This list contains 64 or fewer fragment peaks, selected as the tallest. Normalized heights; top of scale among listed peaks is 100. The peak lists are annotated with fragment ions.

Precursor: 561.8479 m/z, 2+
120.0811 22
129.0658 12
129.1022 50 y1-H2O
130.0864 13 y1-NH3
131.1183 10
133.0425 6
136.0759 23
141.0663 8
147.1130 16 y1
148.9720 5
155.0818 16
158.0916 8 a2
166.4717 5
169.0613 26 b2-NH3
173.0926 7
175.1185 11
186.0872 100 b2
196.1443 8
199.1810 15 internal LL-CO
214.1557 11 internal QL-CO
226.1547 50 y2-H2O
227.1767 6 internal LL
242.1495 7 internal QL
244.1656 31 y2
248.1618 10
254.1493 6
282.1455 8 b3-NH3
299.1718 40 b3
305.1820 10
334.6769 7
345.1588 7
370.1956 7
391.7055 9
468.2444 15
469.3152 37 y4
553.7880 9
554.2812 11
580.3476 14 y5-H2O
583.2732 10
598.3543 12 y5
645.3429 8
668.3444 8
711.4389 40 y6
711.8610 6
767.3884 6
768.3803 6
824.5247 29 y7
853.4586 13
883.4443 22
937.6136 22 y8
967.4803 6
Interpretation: GQLLIEPKPK
Match probability: 99%
Modified residues: none
Formula: C52H91N13O14
Monoisotopic mass: 1121.6808 Da
Matched intensity: 63%
Backbone bonds with an ion: 7 of 9
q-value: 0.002
Neutral mass: 1121.681 Da
Specificity: one end was not made by the enzyme

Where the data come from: The digestion used trypsin. Note that the instrument was Q Exactive HF.